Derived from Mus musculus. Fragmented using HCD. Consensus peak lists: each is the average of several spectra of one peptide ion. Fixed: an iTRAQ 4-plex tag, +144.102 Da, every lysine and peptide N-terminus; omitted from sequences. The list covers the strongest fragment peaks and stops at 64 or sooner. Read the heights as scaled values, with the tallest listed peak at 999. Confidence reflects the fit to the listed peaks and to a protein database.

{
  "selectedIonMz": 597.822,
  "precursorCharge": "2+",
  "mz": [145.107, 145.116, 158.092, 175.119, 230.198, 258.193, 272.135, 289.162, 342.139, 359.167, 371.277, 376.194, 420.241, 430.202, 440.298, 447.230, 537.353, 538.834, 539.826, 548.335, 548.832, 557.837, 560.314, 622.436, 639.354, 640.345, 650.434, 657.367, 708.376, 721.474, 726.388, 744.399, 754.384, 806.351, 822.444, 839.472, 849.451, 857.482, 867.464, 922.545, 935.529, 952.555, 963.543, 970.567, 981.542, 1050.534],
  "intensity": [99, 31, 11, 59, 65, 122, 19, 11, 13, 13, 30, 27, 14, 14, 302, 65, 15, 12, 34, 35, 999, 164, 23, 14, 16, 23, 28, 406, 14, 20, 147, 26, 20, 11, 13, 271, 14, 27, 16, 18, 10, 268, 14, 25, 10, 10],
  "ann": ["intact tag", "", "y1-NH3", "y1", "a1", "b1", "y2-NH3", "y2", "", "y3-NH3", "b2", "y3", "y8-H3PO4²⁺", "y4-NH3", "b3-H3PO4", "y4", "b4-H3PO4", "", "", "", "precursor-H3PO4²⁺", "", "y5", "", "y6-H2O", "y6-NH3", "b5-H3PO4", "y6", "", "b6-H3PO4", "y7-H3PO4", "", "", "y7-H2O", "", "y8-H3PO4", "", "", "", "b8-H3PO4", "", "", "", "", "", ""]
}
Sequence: LLS[Phospho]PIASNR [99%]
Mods: phosphorylation on S3; Molecular formula: C46[13C]3H88N14[15N]O17P; Calculated monoisotopic mass: 1193.6291 Da; Protein: Ribonucleoprotein PTB-binding 1 (Raver1, Q9CW46); Species: Mus musculus